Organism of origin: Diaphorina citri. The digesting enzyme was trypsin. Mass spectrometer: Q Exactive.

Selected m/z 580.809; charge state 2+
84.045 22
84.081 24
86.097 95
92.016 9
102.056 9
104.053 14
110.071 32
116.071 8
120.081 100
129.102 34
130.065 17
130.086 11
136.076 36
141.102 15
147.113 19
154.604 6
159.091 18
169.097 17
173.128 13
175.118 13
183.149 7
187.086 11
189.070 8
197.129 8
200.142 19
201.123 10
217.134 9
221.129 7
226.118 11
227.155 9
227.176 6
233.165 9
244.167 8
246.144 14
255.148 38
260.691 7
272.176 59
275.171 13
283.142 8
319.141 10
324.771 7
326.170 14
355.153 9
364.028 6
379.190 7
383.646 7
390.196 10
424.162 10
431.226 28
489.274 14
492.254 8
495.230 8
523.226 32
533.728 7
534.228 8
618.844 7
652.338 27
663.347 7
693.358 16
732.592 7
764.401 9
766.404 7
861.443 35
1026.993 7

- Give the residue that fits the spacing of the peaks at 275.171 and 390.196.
  Between the peaks lies a gap of 115.025, matching aspartate (D), for which the residue mass is 115.027.

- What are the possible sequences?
  WLPAGFVDAGK
Conf.: 99%

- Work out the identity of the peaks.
  147.113 -> y1, 275.171 -> y3, 390.196 -> y4, 693.358 -> y7, 764.401 -> y8, 861.443 -> y9, 431.226 -> y9 2+, 129.102 -> y1-H2O, 130.086 -> y1-NH3, 272.176 -> a2, 226.118 -> internal PAG, 84.081 -> immonium K-NH3, 86.097 -> immonium L/I, 120.081 -> immonium F, 159.091 -> immonium W

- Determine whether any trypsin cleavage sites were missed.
  No site was missed.

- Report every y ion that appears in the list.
  y1, y3, y4, y7, y8 and y9.

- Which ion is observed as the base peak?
  The identity of the m/z 120.081 peak is immonium F: the immonium ion of phenylalanine.